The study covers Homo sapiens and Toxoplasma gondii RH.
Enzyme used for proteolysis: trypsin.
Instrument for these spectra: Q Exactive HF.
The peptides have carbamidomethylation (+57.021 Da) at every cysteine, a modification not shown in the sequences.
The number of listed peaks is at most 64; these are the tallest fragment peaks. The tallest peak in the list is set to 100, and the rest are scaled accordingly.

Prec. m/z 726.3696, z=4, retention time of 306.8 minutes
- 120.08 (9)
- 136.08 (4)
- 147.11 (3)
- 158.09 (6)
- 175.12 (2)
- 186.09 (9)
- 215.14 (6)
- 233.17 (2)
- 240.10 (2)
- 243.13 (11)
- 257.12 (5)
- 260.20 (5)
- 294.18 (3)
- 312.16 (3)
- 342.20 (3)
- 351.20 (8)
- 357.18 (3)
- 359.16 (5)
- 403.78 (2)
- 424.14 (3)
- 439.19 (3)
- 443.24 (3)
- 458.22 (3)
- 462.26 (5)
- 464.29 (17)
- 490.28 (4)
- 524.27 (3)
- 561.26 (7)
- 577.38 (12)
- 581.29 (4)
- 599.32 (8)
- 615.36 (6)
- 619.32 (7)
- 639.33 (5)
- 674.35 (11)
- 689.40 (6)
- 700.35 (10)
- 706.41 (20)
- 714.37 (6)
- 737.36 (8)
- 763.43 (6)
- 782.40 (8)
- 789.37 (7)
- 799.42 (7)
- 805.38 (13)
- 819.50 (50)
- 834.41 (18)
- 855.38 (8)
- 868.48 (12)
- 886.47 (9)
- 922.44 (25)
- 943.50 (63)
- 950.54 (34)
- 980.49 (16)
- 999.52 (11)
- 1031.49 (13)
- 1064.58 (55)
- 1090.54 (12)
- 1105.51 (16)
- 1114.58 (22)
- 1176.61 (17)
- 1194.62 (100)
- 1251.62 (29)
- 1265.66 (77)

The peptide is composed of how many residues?
Length: 25 residues.

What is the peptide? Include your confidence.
{"LEVTEQVFLANMYLHDMGLVHSDIK": 0.99}

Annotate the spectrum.
- y11, 1251.62
- y16++, 922.44
- y8, 868.48
- y9, 999.52
- b2, 243.13
- y12-NH3++, 674.35
- b6, 700.35
- imm(F), 120.08
- y5, 599.32
- b7-NH3, 782.40
- b7, 799.42
- a2, 215.14
- y2, 260.20
- y4, 462.26
- y5-H2O, 581.29
- imm(Y), 136.08
- y1, 147.11
- b4, 443.24
- b3, 342.20
Another precursor seems to contribute: NAAENMLEILGFK (2+, m/z 725.38): b2 186.09, b3 257.12, y2 294.18, y3 351.20, y4 464.29, y5 577.38, y6 706.41, y7 819.50, y8 950.54, y9 1064.58